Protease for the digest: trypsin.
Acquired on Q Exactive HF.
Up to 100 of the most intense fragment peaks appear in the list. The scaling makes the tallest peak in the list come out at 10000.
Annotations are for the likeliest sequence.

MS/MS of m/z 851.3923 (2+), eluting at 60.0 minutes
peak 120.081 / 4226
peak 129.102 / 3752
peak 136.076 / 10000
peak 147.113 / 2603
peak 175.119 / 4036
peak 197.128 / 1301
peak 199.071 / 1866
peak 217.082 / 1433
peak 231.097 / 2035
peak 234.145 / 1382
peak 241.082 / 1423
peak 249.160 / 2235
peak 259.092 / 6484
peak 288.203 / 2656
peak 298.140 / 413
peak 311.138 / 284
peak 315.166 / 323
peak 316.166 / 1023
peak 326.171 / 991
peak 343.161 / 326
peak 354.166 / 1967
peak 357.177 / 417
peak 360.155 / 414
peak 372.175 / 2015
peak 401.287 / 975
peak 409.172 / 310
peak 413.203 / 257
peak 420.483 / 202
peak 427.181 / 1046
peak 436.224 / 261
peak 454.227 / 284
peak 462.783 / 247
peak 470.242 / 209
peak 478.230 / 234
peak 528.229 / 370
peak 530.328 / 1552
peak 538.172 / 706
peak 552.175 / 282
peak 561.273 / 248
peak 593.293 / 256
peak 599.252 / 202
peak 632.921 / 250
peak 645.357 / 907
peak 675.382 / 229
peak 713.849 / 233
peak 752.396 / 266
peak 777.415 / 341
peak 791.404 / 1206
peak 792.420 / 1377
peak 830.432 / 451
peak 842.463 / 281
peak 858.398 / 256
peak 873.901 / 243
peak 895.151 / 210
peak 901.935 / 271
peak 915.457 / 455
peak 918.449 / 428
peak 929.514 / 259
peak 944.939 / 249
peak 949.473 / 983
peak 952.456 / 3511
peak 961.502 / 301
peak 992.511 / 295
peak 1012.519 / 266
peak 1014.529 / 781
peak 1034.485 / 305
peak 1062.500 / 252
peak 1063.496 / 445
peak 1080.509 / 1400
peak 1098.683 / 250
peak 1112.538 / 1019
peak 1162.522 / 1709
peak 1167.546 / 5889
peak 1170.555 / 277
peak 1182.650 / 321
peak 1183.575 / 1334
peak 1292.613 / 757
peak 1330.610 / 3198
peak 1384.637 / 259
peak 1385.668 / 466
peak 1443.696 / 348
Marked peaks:
mz,ion
175.119,y1 +R
288.203,y2 +I
401.287,y3 +L
530.328,y4 +E
645.357,y5 +D
792.420,y6 +F
952.456,y7 +C(cam)
1080.509,y8 +Q
1167.546,y9 +S
1330.610,y10 +Y
1443.696,y11 +L
259.092,b2 +EE
372.175,b3 +L
1062.500,y8-18
1063.496,y8-17
241.082,b2-18
354.166,b3-18
231.097,a2
552.175,internal C(cam)FDE
120.081,immonium F
136.076,immonium Y
Candidates:
1) EELYSQC(cam)FDELIR - 50%
2) EELYSQC(cam)FDEIIR - 50%
Mass alone cannot separate the I and L versions.
Neutral mass: 1700.770 Da